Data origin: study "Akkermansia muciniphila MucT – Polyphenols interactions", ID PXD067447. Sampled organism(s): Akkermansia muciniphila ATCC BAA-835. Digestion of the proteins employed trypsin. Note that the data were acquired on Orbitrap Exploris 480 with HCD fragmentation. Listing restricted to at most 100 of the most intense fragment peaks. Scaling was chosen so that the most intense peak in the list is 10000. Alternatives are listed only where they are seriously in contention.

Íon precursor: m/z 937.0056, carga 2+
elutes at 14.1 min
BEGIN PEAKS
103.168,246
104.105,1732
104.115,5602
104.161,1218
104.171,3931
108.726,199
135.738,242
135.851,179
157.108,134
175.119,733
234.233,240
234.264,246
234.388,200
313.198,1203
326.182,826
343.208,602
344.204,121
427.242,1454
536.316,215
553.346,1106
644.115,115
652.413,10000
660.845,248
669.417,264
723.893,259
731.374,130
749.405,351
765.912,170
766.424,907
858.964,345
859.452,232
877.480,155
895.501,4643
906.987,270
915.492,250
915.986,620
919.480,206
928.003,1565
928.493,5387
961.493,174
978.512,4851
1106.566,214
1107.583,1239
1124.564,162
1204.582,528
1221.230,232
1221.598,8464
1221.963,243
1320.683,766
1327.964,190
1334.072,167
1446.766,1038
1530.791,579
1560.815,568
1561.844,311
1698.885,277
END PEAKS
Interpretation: VGRNPKNPDQDVPIPAR, very high
Chemical formula: C80H133N27O25
Monoisotopic mass: 1871.9966 Da
Intensity explained: 74%
Backbone bonds with an ion: 10 of 16
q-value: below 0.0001
Protein match: Histone family protein DNA-binding protein (Amuc_0281, B2UMR7)
Taxon: Akkermansia muciniphila
Order not fixed by the main ion series: V1-G2, P5-N7, P8-D9, P13-I14, P15-A16
Annotation: y1-H2O at 157.108, y1 at 175.119, b3 at 313.198, y3-NH3 at 326.182, y3 at 343.208, b4 at 427.242, y5-NH3 at 536.316, y5 at 553.346, y6 at 652.413, b12++ at 660.845, y13++ at 723.893, b7-NH3 at 749.405, b14++ at 765.912, b7 at 766.424, y15++ at 858.964, y8-H2O at 877.480, y8 at 895.501, precursor-H2O++ at 928.003, precursor-NH3++ at 928.493, b9-NH3 at 961.493, b9 at 978.512, b10 at 1106.566, y10 at 1107.583, b11-NH3 at 1204.582, b11 at 1221.598, b12 at 1320.683, y13 at 1446.766, b14 at 1530.791, y14 at 1560.815, b16 at 1698.885